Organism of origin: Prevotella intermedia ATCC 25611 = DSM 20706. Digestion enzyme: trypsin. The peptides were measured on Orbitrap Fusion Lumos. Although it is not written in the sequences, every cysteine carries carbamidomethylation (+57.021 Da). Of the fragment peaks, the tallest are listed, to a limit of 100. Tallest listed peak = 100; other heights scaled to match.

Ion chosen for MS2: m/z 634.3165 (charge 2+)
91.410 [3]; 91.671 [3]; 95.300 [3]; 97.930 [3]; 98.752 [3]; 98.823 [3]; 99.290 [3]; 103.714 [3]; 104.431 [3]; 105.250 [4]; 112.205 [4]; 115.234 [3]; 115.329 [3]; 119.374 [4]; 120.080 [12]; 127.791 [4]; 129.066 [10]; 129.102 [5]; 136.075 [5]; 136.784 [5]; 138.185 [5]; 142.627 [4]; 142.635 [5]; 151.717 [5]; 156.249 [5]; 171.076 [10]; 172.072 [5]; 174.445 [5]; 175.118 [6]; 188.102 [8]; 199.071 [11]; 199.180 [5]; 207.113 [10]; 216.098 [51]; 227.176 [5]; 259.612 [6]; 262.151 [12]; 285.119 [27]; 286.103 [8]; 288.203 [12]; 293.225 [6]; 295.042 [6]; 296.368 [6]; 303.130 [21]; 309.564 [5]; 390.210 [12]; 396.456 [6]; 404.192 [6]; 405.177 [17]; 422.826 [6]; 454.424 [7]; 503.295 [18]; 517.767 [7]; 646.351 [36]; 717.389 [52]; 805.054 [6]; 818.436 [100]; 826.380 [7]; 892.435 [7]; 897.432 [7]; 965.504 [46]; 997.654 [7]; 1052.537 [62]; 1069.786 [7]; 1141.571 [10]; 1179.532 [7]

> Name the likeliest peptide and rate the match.
TNSFTAE(me)LQSR
Estimated probability: 90%

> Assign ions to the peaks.
175.118  y1+
262.151  y2+
390.210  y3+
503.295  y4+
646.351  y5+
717.389  y6+
818.436  y7+
965.504  y8+
1052.537  y9+
216.098  b2+
303.130  b3+
517.767  y9-H2O++
199.071  b2-NH3+
285.119  b3-H2O+
286.103  b3-NH3+
188.102  a2+
120.080  Imm-F

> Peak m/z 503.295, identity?
The annotation at m/z 503.295 is y4+, which stands for the last 4 residues (LQSR), charge 1+.